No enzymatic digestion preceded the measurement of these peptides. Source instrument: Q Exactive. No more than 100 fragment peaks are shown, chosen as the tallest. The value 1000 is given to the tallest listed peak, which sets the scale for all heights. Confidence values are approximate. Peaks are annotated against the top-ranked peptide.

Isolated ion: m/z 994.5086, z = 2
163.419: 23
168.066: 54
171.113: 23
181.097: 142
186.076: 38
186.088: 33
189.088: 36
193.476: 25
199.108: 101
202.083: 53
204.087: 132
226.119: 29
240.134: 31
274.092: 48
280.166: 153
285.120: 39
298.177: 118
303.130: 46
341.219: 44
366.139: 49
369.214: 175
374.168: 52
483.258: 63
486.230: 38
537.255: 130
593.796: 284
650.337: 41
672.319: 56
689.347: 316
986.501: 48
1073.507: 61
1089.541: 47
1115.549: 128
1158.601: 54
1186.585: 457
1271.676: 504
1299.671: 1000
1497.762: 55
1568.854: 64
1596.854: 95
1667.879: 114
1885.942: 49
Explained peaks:
| m/z | ion |
|---|---|
| 689.347 | y7 |
| 986.501 | b8 |
| 1115.549 | b9 +E |
| 1186.585 | b10 +A |
| 593.796 | b10^2 |
| 1299.671 | b11 +L |
| 650.337 | b11^2 |
| 1497.762 | b13 +PT |
| 1596.854 | b14 +V |
| 1667.879 | b15 +A |
| 189.088 | y2-18 |
| 303.130 | y3-18 |
| 374.168 | y4-18 |
| 672.319 | y7-17 |
| 1271.676 | a11 |
| 1568.854 | a14 |
| 171.113 | internal VA |
| 181.097 | internal PT-18 |
| 186.088 | internal AN |
| 199.108 | internal PT |
| 202.083 | internal NS |
| 226.119 | internal PQ |
| 280.166 | internal PTV-18 |
| 298.177 | internal PTV |
| 369.214 | internal PTVA |
| 483.258 | internal PTVAN |
Match: IPQAERYQEALPTVANST 90%
Modified residues: none; Monoisotopic mass: 1987.0011 Da; Error: +0.8 ppm; Explained intensity: 83%; Precursor neutral mass: 1987.003 Da; Order not fixed by the main ion series: I1-Q8, P12-T13, N16-T18